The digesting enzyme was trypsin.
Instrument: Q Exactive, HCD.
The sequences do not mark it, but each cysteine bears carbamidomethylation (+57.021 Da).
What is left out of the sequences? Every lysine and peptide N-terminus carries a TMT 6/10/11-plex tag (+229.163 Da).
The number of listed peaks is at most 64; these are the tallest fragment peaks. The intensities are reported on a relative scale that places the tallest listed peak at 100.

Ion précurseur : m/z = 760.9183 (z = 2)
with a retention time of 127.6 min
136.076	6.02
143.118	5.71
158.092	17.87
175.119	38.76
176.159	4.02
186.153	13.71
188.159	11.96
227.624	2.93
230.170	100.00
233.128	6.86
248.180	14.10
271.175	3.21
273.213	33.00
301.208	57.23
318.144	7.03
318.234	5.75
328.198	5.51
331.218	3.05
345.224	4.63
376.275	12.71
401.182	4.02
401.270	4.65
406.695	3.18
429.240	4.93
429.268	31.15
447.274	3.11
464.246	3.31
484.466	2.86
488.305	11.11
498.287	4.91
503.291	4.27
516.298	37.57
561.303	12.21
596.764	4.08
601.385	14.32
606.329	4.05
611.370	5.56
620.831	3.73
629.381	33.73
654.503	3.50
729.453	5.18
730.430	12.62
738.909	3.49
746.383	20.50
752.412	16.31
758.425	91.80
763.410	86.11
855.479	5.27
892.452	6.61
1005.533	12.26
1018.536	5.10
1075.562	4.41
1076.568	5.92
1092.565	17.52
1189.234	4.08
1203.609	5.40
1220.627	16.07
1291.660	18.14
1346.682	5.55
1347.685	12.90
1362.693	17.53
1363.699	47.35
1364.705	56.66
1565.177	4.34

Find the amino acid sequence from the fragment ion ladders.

A neutral mass of 1519.822 Da follows from the precursor at m/z 760.9183 with charge 2+.

With water plus a proton (19.018) as the starting point, the y ladder from the C-terminus reads:
y1 175.119: +156.101 = R
y3 345.224: +170.105 = a gap, perhaps A + V, or G + L/I
y5 503.291: +158.067 = a gap, perhaps A + S, or G + T
y7 763.410: +260.119 = a gap, perhaps L/I + M(+15.99), or P + Y
y8 892.452: +129.042 = E
y9 1005.533: +113.081 = L/I
y10 1092.565: +87.032 = S
y11 1220.627: +128.062 = Q
From the final y ion to the full peptide (MH+): 300.20 = A with the terminal +229.16

In the b series, reading runs from the N-terminus and begins at a proton (1.007):
b1 301.208: +300.201 = A with the terminal +229.16
b2 429.268: +128.060 = Q
b3 516.298: +87.030 = S
b4 629.381: +113.083 = L/I
b5 758.425: +129.044 = E
b6 855.479: +97.054 = P
b7 1018.536: +163.057 = Y
b8 1075.562: +57.026 = G

The complement of y 345.224 lies 101.05 from b 1075.562: T

Together the steps give AQSLEPYGT(170.105 Da)R, with each open stretch written as its mass. Read L as L or I.

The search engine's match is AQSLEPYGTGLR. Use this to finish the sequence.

The gap of 170.105 is GL, calculated 170.106.
Calculated mass 1519.820 Da; observed 1519.822 Da.

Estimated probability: 0.99
Matched peaks: 136.076 Imm-Y, 158.092 y(1)-NH3, 175.119 y(1), 230.170 intact tag, 271.175 y(2)-NH3, 273.213 a(1), 301.208 b(1), 318.144 int PYG, 328.198 y(3)-NH3, 345.224 y(3), 401.270 a(2), 429.268 b(2), 488.305 a(3), 498.287 b(3)-H2O, 503.291 y(5), 516.298 b(3), 601.385 a(4), 611.370 b(4)-H2O, 629.381 b(4), 730.430 a(5), 746.383 y(7)-NH3, 758.425 b(5), 763.410 y(7), 855.479 b(6), 892.452 y(8), 1005.533 y(9), 1018.536 b(7), 1075.562 b(8), 1076.568 b(8) isotope, 1092.565 y(10), 1203.609 y(11)-NH3, 1220.627 y(11)